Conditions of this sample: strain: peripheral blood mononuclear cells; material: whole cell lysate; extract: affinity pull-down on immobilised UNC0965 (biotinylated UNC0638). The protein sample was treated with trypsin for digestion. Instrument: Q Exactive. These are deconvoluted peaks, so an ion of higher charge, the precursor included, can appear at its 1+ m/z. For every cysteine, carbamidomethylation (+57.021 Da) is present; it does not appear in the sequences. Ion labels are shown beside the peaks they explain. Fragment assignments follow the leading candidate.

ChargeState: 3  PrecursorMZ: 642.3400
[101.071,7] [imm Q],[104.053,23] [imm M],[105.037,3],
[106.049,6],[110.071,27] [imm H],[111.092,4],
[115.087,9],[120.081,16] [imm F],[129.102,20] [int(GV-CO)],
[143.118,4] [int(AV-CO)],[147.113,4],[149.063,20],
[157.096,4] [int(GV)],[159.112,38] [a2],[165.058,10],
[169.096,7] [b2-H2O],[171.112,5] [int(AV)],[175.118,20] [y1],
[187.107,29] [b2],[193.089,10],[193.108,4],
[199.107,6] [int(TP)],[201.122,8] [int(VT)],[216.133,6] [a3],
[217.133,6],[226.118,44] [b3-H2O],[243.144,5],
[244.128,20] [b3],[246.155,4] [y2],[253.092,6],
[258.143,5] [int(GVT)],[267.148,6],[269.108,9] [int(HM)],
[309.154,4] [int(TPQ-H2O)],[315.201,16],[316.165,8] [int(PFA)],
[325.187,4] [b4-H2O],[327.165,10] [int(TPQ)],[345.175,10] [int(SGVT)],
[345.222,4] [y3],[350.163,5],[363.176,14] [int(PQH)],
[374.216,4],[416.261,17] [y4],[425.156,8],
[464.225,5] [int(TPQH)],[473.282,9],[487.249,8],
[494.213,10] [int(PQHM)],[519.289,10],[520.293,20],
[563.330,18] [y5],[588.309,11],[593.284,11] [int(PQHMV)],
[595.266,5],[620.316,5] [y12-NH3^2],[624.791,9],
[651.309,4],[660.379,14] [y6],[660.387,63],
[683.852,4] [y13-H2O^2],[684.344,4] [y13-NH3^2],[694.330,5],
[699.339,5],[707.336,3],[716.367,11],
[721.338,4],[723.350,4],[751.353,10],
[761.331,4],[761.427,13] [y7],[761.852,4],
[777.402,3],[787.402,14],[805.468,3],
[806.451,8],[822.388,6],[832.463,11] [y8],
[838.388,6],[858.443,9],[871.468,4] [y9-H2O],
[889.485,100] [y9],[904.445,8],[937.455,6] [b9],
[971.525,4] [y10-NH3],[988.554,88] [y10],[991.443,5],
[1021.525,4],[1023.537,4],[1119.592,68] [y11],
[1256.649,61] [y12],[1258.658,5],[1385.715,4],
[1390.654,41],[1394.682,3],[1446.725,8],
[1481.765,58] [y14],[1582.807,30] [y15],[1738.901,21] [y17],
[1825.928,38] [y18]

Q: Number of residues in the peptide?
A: Residues: 19.

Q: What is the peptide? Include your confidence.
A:
1. VSGVTPQHMVGATPFAVAR 99%

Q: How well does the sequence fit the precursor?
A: Calc. m/z 642.3402, error -0.4 ppm.

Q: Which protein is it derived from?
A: Interferon-stimulated gene 20 kDa protein (ISG20, Q96AZ6), residues 56 to 74.

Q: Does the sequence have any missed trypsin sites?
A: Missed cleavages: none.

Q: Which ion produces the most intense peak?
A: For m/z 889.485, the assignment is y9: the last 9 residues (GATPFAVAR), charge 1+.